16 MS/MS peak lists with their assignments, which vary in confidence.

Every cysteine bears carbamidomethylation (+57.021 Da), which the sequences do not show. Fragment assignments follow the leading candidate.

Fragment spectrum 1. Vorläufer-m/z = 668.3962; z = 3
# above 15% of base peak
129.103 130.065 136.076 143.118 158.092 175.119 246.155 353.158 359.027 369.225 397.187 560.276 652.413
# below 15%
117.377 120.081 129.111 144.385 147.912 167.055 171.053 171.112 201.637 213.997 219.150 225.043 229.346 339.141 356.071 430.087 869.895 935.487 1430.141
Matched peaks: y1 (175.119) | y6 (652.413) | y1-NH3 (158.092) | y3 (369.225)
Best hit: KLDQVRPISSQVGLLPPR
Probability correct: 60%
Other possibilities: other (confidence 40%)
Observed mass: 2002.167 Da

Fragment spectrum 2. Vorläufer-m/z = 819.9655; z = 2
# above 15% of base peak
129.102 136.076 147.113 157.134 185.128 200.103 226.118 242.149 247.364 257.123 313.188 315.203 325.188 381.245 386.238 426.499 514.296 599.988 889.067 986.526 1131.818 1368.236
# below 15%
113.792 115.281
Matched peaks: y3 (315.203) | b2 (185.128) | y11 (986.526) | internal GAQ (257.123) | y4 (386.238) | internal ALGA (313.188) | a2 (157.134) | y6 (514.296) | internal ALG (242.149) | y1 (147.113) | y1-H2O (129.102) | internal AQ (200.103)
Best hit: LALGAQVSANTVGAAPAK
Probability correct: 90%
Molecular formula: C71H123N21O23; Precursor mass error: +3.9 ppm; Share of listed intensity explained: 65%; Protein's organism: Synechococcus elongatus; Observed mass: 1637.916 Da

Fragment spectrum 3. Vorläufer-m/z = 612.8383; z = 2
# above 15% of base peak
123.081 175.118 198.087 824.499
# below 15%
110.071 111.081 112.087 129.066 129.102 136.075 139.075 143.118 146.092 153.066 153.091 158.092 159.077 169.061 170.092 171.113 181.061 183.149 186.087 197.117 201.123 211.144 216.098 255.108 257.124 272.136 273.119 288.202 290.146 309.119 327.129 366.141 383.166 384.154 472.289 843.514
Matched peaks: y8 (824.499) | b3-H2O (198.087) | y1 (175.118) | internal AG (129.066) | internal AGQ (257.124) | internal GQ (186.087) | internal PI-CO (183.149) | b4 (273.119) | b5-NH3 (384.154) | b5-H2O (383.166) | y1-NH3 (158.092) | internal SA (159.077) | internal PI (211.144) | b3 (216.098) | b4-H2O (255.108) | R-NH3 immonium (112.087) | y2 (288.202)
Best hit: GSAGQPIPGTAIR
Probability correct: 90%
Molecular formula: C52H89N17O17; Precursor mass error: -0.2 ppm; Share of listed intensity explained: 69%; Observed mass: 1223.662 Da

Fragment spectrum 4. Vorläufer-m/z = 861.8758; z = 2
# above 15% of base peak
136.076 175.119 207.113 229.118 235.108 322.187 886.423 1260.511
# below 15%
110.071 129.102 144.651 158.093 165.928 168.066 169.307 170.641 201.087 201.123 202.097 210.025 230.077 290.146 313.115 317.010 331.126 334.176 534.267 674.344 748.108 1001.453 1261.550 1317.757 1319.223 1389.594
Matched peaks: b2 (235.108) | y8 (886.423) | a2 (207.113) | Y immonium (136.076) | y1 (175.119) | internal VE (229.118) | b3 (334.176) | y6 (674.344) | internal VE-CO (201.123) | y9 (1001.453) | y2 (290.146) | y1-NH3 (158.093)
Best hit: AYVEGSDDPDAALEDR
Probability correct: 99%
Molecular formula: C71H107N19O31; Precursor mass error: -0.6 ppm; Share of listed intensity explained: 67%; Protein's organism: Synechococcus elongatus; Observed mass: 1721.737 Da

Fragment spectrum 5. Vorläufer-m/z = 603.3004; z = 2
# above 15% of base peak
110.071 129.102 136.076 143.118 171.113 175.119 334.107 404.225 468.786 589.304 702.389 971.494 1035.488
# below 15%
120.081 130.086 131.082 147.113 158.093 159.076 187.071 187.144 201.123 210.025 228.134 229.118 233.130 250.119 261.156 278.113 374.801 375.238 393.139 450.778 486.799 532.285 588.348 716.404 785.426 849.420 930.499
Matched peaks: y6 (589.304) | a2 (143.118) | y7 (702.389) | y1 (175.119) | y10-CH4SO (971.494) | b2 (171.113) | y4 (404.225) | internal GEM(ox) (334.107) | y10 (1035.488) | internal GE (187.071) | b3 (228.134) | internal GT (159.076) | y8 (849.420) | y8-CH4SO (785.426) | internal GT-CO (131.082) | y5 (532.285) | y1-NH3 (158.093)
Best hit: AVGEM(ox)IGQGTAR
Probability correct: 99%
Molecular formula: C48H84N16O18S; Precursor mass error: -0.6 ppm; Share of listed intensity explained: 66%; Observed mass: 1204.586 Da

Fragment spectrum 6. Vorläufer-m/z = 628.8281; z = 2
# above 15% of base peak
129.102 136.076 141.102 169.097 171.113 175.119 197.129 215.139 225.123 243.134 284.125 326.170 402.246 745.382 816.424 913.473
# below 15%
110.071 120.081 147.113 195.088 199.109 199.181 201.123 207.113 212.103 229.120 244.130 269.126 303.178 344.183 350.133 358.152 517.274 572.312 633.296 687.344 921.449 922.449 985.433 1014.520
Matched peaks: y8 (913.473) | a2 (215.139) | y6 (745.382) | b2 (243.134) | internal TP-CO (171.113) | y1 (175.119) | y7 (816.424) | b3-H2O (326.170) | y3 (402.246) | internal PA-CO (141.102) | b2-H2O (225.123) | internal PA (169.097) | internal PAD (284.125) | internal DL-CO (201.123) | y4 (517.274) | y9 (1014.520) | y2 (303.178) | internal DL (229.120) | b3 (344.183) | internal TP (199.109)
Best hit: ELTPADLDVQR
Probability correct: 99%
Molecular formula: C53H89N15O20; Precursor mass error: +0.6 ppm; Share of listed intensity explained: 74%; Protein's organism: Synechococcus elongatus; Observed mass: 1255.642 Da

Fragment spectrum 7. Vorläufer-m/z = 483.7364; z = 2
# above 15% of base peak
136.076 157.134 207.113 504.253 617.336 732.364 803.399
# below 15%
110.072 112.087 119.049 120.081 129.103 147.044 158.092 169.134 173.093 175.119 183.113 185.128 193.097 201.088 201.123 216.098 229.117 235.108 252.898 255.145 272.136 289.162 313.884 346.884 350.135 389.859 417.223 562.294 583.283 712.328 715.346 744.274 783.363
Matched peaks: Y immonium (136.076) | a2 (207.113) | y6 (732.364) | y4 (504.253) | y5 (617.336) | y7 (803.399) | b3 (350.135) | b2 (235.108) | y1 (175.119) | internal LS (201.123) | internal DL (229.117) | y1-NH3 (158.092) | y3 (417.223) | internal SQ (216.098) | y2 (289.162) | y2-NH3 (272.136) | R-NH3 immonium (112.087) | internal LS-H2O (183.113)
Best hit: YADLSQNR
Probability correct: 99%
Molecular formula: C40H63N13O15; Precursor mass error: +1.6 ppm; Share of listed intensity explained: 73%; Observed mass: 965.458 Da

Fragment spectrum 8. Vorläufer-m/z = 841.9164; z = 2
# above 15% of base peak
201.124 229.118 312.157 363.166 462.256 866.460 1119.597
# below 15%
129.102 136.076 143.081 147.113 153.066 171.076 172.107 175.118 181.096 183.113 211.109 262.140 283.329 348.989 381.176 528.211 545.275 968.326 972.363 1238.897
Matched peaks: y10 (1119.597) | a2 (201.124) | b2 (229.118) | b3-H2O (312.157) | y7 (866.460) | y4 (462.256) | y1 (147.113) | y2 (262.140) | Y immonium (136.076) | b2-H2O (211.109) | internal PGVYQ (545.275) | y1-H2O (129.102)
Best hit: EVTSM(ox)PGVYQLSIDK
Probability correct: 90%
Molecular formula: C73H119N17O26S; Precursor mass error: -3.0 ppm; Share of listed intensity explained: 67%; Protein's organism: Synechococcus elongatus; Observed mass: 1681.818 Da

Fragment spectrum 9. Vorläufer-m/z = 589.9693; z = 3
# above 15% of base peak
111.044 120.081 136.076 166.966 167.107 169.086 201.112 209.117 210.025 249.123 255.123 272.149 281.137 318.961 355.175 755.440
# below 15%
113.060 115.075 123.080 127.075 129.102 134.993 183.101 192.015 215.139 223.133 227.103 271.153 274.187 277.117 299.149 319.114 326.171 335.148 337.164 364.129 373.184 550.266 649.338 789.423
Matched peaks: F immonium (120.081) | b6-NH3(2+) (299.149) | y4 (550.266) | a2 (215.139) | y7-CH4SO (789.423) | y5 (649.338)
Best hit: LEGDKASTLGFVDLM(ox)R
Probability correct: 60%
Other possibilities: other (confidence 40%)
Observed mass: 1766.886 Da

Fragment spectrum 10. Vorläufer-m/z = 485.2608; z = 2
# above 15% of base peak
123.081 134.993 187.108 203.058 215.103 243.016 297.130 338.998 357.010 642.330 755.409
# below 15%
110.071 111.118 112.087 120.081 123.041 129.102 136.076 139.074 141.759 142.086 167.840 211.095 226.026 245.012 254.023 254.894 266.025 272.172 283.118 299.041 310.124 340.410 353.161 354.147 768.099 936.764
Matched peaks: a2 (187.108) | y6 (642.330) | b2 (215.103) | y7 (755.409) | y2 (272.172) | R-NH3 immonium (112.087)
Best hit: DVLGQANPR
Probability correct: 90%
Molecular formula: C40H68N14O14; Precursor mass error: +3.2 ppm; Share of listed intensity explained: 35%; Protein's organism: Synechococcus elongatus; Observed mass: 968.507 Da

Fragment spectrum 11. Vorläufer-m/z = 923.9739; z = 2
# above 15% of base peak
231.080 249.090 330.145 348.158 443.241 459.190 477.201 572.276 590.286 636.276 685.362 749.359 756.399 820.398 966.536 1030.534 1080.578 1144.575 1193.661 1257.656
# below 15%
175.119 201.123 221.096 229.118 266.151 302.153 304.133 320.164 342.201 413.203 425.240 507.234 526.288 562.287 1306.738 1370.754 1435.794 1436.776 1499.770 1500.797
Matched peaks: y10 (1144.575) | y9 (1030.534) | b10-H2O (1080.578) | b2 (249.090) | y9-CH4SO (966.536) | b4 (477.201) | b3 (348.158) | b5-H2O (572.276) | b11-H2O (1193.661) | y11 (1257.656) | b5 (590.286) | y7 (820.398) | y5 (636.276) | b6-H2O (685.362) | b3-H2O (330.145) | b2-H2O (231.080) | b4-H2O (459.190) | y7-CH4SO (756.399) | y6 (749.359) | y13-CH4SO (1435.794) | internal VEL (342.201) | a5 (562.287) | internal VE (229.118) | y1 (175.119) | y4 (507.234) | b4-CH4SO (413.203) | a3 (320.164) | a2 (221.096) | y12 (1370.754) | b5-CH4SO (526.288) | internal TV (201.123)
Best hit: M(ox)TVELINPIAIEQGM(ox)R
Probability correct: 99%
Molecular formula: C78H135N21O26S2; Precursor mass error: +0.2 ppm; Share of listed intensity explained: 92%; Protein's organism: Synechococcus elongatus; Observed mass: 1845.933 Da

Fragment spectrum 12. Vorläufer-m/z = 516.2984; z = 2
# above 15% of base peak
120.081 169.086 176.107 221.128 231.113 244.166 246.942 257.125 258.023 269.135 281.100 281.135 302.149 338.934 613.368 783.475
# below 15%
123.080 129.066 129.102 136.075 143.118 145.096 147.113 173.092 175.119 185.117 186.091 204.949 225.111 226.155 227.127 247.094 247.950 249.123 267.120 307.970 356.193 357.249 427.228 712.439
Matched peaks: F immonium (120.081) | y2 (244.166) | b2-H2O (231.113) | a2 (221.128) | b3-H2O (302.149) | internal GAQ (257.125) | y8 (783.475) | y6 (613.368) | b2 (249.123) | y7 (712.439) | y1-H2O (129.102) | internal VGAQ (356.193) | y1 (147.113) | y3 (357.249) | y2-H2O (226.155)
Best hit: FTAVGAQIPK
Probability correct: 99%
Molecular formula: C48H78N12O13; Precursor mass error: +1.1 ppm; Share of listed intensity explained: 44%; Protein's organism: Synechococcus elongatus; Observed mass: 1030.582 Da

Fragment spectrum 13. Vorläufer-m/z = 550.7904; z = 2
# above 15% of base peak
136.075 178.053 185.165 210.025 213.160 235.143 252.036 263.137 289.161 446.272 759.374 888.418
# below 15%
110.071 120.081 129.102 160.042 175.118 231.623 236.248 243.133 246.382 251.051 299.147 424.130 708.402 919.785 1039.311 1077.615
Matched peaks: a2 (185.165) | y8 (759.374) | y9 (888.418) | b2 (213.160) | y3 (289.161) | internal LE (243.133) | y1 (175.118)
Best hit: VLEGEGQVGGR
Probability correct: 90%
Molecular formula: C45H77N15O17; Precursor mass error: +3.7 ppm; Share of listed intensity explained: 43%; Protein's organism: Synechococcus elongatus; Observed mass: 1099.566 Da

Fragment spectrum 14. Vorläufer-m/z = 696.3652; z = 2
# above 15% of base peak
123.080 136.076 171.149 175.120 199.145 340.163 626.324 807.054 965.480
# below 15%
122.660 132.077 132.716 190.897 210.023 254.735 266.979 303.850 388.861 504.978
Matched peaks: y8 (965.480) | b2 (199.145) | a2 (171.149) | y5 (626.324) | y1 (175.120) | internal PNQ (340.163)
Best hit: VVVEPNQPPQER
Probability correct: 90%
Molecular formula: C60H98N18O20; Precursor mass error: -3.3 ppm; Share of listed intensity explained: 66%; Observed mass: 1390.716 Da

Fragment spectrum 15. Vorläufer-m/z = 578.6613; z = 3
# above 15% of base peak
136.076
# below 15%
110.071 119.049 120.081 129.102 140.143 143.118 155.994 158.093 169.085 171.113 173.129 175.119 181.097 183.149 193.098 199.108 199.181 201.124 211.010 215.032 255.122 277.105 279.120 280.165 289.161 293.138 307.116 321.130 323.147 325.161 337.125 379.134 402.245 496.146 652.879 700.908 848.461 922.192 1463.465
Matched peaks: Y immonium (136.076) | b2 (171.113) | y1 (175.119) | y8 (848.461) | internal PT (199.108) | y3 (289.161) | internal PT-H2O (181.097) | internal TV (201.124) | y4 (402.245) | y1-NH3 (158.093) | a2 (143.118) | y13(2+) (700.908) | internal TV-CO (173.129)
Best hit: IGYPTVVRPSYVLGGR
Probability correct: 90%
Molecular formula: C80H128N22O21; Precursor mass error: -0.2 ppm; Share of listed intensity explained: 63%; Protein's organism: Synechococcus elongatus; Observed mass: 1732.962 Da

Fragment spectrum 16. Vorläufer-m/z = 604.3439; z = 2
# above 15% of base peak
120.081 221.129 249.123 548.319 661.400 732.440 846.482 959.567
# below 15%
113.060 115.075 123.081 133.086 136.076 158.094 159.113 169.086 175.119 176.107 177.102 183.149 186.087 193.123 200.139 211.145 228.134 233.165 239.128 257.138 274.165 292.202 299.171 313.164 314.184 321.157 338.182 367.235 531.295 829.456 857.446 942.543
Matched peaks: a2 (221.129) | y7 (846.482) | y4 (548.319) | b2 (249.123) | y8 (959.567) | F immonium (120.081) | y6 (732.440) | y5 (661.400) | internal INA (299.171) | y1 (175.119) | internal IN (228.134) | y4-NH3 (531.295) | Y immonium (136.076) | internal NA (186.087) | y2-NH3 (321.157) | y7-NH3 (829.456) | internal LP-CO (183.149) | y1-NH3 (158.094) | internal LP (211.145) | y8-NH3 (942.543) | y2 (338.182) | internal IN-CO (200.139)
Best hit: TFINALPIYR
Probability correct: 99%
Molecular formula: C58H90N14O14; Precursor mass error: -2.4 ppm; Share of listed intensity explained: 87%; Observed mass: 1206.673 Da

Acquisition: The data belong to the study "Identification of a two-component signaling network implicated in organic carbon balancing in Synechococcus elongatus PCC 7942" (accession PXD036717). Organism: Synechococcus elongatus PCC 7942 = FACHB-805. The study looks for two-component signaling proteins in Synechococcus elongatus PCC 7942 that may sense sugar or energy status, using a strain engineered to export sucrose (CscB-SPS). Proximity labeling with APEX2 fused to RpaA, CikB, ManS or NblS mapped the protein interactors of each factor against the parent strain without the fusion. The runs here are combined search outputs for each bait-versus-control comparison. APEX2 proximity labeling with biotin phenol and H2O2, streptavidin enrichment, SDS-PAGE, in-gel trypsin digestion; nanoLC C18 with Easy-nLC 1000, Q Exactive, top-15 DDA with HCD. Protease: trypsin. The peptides were measured on Q Exactive. Charge deconvolution was applied to those fragments whose charge was readable.